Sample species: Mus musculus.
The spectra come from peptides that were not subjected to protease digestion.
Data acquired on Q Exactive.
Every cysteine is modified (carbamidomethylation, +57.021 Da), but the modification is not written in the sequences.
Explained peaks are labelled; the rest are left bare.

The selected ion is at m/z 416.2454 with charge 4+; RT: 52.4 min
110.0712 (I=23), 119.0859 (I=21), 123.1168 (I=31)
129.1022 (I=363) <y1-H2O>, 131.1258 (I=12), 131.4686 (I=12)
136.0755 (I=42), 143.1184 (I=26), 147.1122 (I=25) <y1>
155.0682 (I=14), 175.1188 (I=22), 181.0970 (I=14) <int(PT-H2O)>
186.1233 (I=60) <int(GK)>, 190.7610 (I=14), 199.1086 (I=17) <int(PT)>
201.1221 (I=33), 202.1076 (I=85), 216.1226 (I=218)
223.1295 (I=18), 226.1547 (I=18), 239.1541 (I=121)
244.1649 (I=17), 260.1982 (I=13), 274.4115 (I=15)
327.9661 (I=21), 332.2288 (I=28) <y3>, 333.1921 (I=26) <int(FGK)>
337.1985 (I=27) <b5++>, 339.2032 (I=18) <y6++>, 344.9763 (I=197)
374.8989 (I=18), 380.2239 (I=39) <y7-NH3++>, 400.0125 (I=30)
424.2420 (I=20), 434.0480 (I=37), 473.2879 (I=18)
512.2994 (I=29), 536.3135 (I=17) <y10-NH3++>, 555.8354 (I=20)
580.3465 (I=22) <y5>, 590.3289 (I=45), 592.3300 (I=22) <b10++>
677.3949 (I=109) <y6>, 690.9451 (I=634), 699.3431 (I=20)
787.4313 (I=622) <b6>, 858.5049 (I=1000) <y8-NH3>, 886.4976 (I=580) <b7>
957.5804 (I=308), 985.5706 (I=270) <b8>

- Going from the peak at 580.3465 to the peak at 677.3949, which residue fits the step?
  With a residue mass of 97.0528, proline (P) matches the gap of 97.0484.

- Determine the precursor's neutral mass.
  The value is 1660.952 Da, the product of (m/z − 1.00728) and 4.

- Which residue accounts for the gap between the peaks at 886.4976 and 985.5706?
  The peaks are 99.0730 apart, matching valine (V) with residue mass 99.0684.

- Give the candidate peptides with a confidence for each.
  NRRFVNVVPTFGKK (confidence 99%)